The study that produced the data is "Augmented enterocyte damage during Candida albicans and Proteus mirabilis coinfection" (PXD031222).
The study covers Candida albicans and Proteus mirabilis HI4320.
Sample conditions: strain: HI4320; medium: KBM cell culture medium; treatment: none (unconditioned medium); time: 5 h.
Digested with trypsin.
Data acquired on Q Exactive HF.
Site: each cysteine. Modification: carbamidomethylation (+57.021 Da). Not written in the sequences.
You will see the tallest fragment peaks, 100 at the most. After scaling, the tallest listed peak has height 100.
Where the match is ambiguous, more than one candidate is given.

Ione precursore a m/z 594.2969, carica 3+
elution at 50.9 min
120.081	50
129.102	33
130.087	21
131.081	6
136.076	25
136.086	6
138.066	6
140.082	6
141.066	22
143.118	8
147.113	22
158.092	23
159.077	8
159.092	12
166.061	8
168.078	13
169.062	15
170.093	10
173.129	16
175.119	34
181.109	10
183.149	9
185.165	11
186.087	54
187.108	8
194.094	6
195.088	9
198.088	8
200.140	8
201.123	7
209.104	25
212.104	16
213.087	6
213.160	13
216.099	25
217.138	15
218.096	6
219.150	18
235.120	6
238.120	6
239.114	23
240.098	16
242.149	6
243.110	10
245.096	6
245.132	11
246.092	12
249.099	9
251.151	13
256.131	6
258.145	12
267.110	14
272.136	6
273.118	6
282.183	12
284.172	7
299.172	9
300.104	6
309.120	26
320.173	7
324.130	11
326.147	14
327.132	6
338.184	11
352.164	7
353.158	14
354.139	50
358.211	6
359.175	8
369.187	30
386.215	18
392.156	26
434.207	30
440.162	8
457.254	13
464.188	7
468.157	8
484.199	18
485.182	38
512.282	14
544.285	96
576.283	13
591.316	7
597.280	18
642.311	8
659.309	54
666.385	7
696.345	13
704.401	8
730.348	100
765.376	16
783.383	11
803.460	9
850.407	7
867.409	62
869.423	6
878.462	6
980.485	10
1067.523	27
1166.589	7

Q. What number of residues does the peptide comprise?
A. Peptide length = 17 residues.

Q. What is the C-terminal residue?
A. Arginine (R).

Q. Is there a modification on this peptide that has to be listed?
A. No, nothing to report.

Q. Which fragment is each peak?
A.
  175.119 y(1)
  386.215 y(3)
  457.254 y(4)
  544.285 y(5)
  659.309 y(6)
  730.348 y(7)
  867.409 y(8)
  434.207 y(8)²⁺
  980.485 y(9)
  1067.523 y(10)
  1166.589 y(11)
  186.087 b(2)
  272.136 y(2)-NH3
  369.187 y(3)-NH3
  168.078 b(2)-H2O
  169.062 b(2)-NH3
  239.114 b(3)-H2O
  240.098 b(3)-NH3
  353.158 b(4)-H2O
  354.139 b(4)-NH3
  484.199 b(5)-H2O
  485.182 b(5)-NH3
  597.280 b(6)-H2O
  696.345 b(7)-H2O
  783.383 b(8)-H2O
  158.092 a(2)
  131.081 internal SA-CO
  141.066 internal SA-H2O
  159.077 internal SA
  173.129 internal SI-CO
  181.109 internal HA-CO
  185.165 internal LV-CO
  187.108 internal VS
  201.123 internal SI
  209.104 internal HA
  212.104 internal PN
  213.160 internal LV
  217.138 internal ML-CO
  218.096 internal NM-CO
  238.120 internal SAP-H2O
  243.110 internal GAN
  245.132 internal ML
  246.092 internal NM
  251.151 internal IH
  256.131 internal SAP
  320.173 internal SIH-H2O
  324.130 internal HAD
  338.184 internal SIH
  359.175 internal NML

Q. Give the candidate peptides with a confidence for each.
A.
1) QGANMLVSIHADSAPNR (prob. 0.99)